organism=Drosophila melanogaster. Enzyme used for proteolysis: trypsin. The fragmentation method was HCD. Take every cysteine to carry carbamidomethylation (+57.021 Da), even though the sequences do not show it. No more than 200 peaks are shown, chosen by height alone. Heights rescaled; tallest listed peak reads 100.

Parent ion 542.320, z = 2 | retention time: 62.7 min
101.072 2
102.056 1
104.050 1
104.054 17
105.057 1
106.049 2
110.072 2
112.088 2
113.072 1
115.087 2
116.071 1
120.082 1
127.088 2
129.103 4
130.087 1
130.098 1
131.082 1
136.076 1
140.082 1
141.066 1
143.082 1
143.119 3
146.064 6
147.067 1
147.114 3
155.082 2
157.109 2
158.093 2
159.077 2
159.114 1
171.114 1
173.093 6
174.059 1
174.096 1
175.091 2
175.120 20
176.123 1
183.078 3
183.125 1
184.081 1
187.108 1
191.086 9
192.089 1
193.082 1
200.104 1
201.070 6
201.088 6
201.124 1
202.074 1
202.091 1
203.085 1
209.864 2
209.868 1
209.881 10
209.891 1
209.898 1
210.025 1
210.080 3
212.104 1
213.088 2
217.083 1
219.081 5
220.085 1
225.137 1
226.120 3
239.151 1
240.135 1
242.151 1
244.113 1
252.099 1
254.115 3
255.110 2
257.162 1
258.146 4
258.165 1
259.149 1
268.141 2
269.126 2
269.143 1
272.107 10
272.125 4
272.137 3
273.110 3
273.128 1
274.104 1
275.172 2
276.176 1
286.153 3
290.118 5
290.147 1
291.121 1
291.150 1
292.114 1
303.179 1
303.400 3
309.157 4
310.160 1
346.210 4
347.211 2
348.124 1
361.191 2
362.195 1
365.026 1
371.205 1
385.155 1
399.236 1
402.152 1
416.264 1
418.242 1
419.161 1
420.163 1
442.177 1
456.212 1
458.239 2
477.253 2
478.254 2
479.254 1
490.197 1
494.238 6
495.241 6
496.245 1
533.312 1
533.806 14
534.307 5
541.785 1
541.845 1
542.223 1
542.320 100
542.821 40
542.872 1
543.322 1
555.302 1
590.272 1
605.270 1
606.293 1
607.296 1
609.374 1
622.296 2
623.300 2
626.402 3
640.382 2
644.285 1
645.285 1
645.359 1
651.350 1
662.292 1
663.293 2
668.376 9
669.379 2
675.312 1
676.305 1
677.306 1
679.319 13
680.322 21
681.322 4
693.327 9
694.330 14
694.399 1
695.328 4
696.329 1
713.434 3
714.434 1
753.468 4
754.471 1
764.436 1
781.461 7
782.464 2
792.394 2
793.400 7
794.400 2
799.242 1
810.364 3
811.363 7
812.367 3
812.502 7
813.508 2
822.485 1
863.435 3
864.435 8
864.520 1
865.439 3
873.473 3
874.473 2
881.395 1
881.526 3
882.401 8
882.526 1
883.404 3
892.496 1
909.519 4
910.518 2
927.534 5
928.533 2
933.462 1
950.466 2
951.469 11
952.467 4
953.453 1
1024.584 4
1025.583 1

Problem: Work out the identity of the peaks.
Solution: 175.120 = y1 +R | 303.179 = y2 +Q | 416.264 = y3 +I | 626.402 = y5 +PL | 713.434 = y6 +S | 812.502 = y7 +V | 927.534 = y8 +D | 272.137 = b2 +RD | 371.205 = b3 +V | 458.239 = b4 +S | 668.376 = b6 +PL | 781.461 = b7 +I | 909.519 = b8 +Q | 157.109 = y1-H2O | 158.093 = y1-NH3 | 286.153 = y2-NH3 | 399.236 = y3-NH3 | 609.374 = y5-NH3 | 255.110 = b2-NH3 | 651.350 = b6-NH3 | 764.436 = b7-NH3 | 892.496 = b8-NH3 | 640.382 = a6 | 753.468 = a7 | 881.526 = a8 | 533.312 = prec-H2O^2 | 533.806 = prec-NH3^2 | 542.320 = prec^2 | 101.072 = immonium Q | 112.088 = immonium R-NH3 | 176.123 = y1 isotope | 534.307 = prec-NH3^2 isotope | 542.821 = prec^2 isotope | 543.322 = prec^2 2nd isotope | 669.379 = b6 isotope | 714.434 = y6 isotope | 754.471 = a7 isotope | 782.464 = b7 isotope | 813.508 = y7 isotope | 882.526 = a8 isotope | 910.518 = b8 isotope | 928.533 = y8 isotope

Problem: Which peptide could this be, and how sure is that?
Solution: RDVSPLIQR
Est. probability: 0.99
Alternative assignments: none close
Probably co-isolated: MSAVSEMAQK/2 at m/z 541.26, with 147.114 = y1 | 219.081 = b2 | 275.172 = y2 | 290.118 = b3 | 346.210 = y3 | 477.253 = y4 | 606.293 = y5 | 693.327 = y6 | 792.394 = y7 | 863.435 = y8 | 950.466 = y9